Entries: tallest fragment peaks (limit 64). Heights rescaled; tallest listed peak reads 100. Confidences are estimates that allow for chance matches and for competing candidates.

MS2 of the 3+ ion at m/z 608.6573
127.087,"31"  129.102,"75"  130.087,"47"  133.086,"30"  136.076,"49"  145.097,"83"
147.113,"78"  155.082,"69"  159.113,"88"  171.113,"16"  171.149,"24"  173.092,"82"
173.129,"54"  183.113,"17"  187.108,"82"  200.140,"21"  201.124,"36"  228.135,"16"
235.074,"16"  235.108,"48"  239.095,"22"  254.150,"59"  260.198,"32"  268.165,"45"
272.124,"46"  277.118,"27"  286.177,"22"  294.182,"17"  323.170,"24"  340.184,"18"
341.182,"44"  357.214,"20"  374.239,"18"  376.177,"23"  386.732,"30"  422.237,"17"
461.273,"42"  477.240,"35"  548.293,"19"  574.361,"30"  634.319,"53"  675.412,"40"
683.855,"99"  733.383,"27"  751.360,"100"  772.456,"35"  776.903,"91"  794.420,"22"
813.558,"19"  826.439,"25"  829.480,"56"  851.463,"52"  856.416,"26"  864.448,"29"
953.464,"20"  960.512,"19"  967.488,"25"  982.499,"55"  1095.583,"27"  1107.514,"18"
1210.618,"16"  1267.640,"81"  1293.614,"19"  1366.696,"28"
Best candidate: ATVSVVGDIMGPTLSNLK with a sodium ion in place of a proton (+21.982 Da); the site is not settled
Estimated confidence: 90%
Next best: n/a
Species: Dreissena polymorpha
Fragment matches: 129.102 y1-H2O | 130.087 y1-NH3 | 145.097 a2 | 147.113 y1 | 155.082 b2-H2O | 159.113 VS-CO internal | 173.092 b2 | 173.129 TV-CO internal | 183.113 TV-H2O internal | 187.108 VS internal | 200.140 NL-CO internal | 201.124 TV internal | 228.135 NL internal | 254.150 b3-H2O | 260.198 y2 | 268.165 VSV-H2O internal | 286.177 VSV internal | 341.182 b4-H2O | 357.214 y3-NH3 | 374.239 y3 | 386.732 y7²⁺ | 461.273 y4 | 574.361 y5 | 634.319 y12²⁺ | 675.412 y6 | 683.855 y13²⁺ | 733.383 y14²⁺ | 751.360 b8 | 772.456 y7 | 776.903 y15²⁺ | 826.439 y16²⁺ | 829.480 y8 | 864.448 b9 | 960.512 y9 | 1210.618 y11 | 1267.640 y12 | 1366.696 y13

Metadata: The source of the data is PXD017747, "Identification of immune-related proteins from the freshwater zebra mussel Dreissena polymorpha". Sample organism: Dreissena polymorpha. Peptides were generated by digestion with trypsin. Tandem mass spectra were obtained on Q Exactive HF.